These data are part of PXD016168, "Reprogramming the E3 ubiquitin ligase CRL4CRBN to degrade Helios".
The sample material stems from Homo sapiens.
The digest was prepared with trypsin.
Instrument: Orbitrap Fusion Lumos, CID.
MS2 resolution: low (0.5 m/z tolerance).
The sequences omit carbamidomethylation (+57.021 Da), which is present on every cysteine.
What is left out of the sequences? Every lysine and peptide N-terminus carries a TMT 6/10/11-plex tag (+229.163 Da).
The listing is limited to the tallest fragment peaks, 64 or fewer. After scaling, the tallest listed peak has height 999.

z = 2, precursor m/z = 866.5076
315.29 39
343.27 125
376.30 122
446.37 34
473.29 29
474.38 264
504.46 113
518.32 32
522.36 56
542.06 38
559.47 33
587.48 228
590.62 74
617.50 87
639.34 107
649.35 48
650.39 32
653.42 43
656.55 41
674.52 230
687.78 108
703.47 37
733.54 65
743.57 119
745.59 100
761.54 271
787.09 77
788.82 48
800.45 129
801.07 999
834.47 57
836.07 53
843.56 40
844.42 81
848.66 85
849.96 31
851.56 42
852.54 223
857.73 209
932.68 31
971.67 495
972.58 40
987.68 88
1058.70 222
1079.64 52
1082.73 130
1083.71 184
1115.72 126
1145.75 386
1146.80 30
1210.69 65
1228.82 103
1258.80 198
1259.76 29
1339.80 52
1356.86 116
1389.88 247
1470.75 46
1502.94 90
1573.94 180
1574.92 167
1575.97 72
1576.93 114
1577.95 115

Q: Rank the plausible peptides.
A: {"LMLSSPEQIQK": "firm, 99%"}

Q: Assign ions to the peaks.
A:
  376.30 y1
  504.46 y2
  617.50 y3
  745.59 y4
  971.67 y6
  1058.70 y7
  1145.75 y8
  1258.80 y9
  1389.88 y10
  343.27 b1
  474.38 b2
  587.48 b3
  674.52 b4
  761.54 b5
  987.68 b7
  1115.72 b8
  1228.82 b9
  1356.86 b10
  656.55 b4-H2O
  743.57 b5-H2O
  1210.69 b9-H2O
  1339.80 b10-NH3
  315.29 a1
  446.37 a2
  559.47 a3
  733.54 a5
  857.73 precursor-H2O^2+
  972.58 y6 isotope
  1146.80 y8 isotope
  1259.76 y9 isotope

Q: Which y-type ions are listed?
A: y1, y2, y3, y4, y6, y7, y8, y9 and y10.

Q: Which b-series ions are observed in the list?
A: b1, b2, b3, b4, b5, b7, b8, b9 and b10.

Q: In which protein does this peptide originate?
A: Exportin-2 (CSE1L, P55060), residues 99 to 109.

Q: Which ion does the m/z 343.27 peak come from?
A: What appears at m/z 343.27 is b1, namely the first residue (L), charge 1+.